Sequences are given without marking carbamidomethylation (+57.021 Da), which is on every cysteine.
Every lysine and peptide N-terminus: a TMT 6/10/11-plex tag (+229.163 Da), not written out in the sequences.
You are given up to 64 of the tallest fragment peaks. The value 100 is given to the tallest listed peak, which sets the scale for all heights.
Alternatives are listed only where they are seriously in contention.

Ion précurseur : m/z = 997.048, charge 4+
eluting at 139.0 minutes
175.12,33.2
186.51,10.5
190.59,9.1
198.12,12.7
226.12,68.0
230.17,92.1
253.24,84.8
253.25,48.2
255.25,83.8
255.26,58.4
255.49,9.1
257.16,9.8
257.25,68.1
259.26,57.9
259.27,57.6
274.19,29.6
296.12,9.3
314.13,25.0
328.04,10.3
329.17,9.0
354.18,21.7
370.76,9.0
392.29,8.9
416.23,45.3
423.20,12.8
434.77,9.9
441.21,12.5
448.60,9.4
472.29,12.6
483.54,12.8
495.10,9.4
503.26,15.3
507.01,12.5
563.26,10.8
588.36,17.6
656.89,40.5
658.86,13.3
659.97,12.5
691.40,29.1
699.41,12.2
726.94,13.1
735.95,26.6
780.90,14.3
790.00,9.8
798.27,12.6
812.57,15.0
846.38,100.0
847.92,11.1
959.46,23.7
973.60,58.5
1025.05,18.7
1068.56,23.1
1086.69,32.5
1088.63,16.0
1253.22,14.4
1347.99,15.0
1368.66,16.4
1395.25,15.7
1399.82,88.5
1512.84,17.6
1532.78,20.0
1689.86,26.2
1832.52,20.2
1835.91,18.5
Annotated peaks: 175.12 y1+ | 230.17 whole tag | 257.16 y2-NH3+ | 274.19 y2+ | 296.12 int PES-H2O | 314.13 int PES | 354.18 int PQQ | 416.23 b2+ | 441.21 int PQQS | 503.26 b3+ | 563.26 y4+ | 656.89 b8++ | 658.86 y9++ | 691.40 b9-H2O++ | 846.38 y7+ | 959.46 y8+ | 973.60 b5+ | 1086.69 b6+ | 1399.82 b9+ | 1689.86 y13+
Proposed sequence: ADSIKLPESVPQQSPLFSASQKLPGECEVR
Match confidence: 0.90
Formula: C167[13C]12H293N42[15N]3O54S
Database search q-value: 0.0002
From protein: Vitellogenin (MGAL_10B083961, A0A8B6F3S5)
Protein's organism: Mytilus galloprovincialis
Neutral mass: 3984.163 Da
Order not fixed by the main ion series: A1-D2, I4-K5, P7-E8, V10-F17, S18-Q21, P24-E26, C27-E28

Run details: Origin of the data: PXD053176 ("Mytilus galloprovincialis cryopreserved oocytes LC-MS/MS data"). The specimen is from Mytilus galloprovincialis. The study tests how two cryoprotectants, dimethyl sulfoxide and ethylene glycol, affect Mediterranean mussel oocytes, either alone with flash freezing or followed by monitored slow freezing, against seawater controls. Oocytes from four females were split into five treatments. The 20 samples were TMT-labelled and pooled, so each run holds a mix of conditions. Conditions of this sample: material: oocytes; multiplexed conditions: seawater control, DMSO 1.5 M, ethylene glycol 1.5 M, each cryoprotectant with flash freezing or monitored slow freezing; fraction: 6. Digestion was done with trypsin. Recorded on LTQ Orbitrap Elite.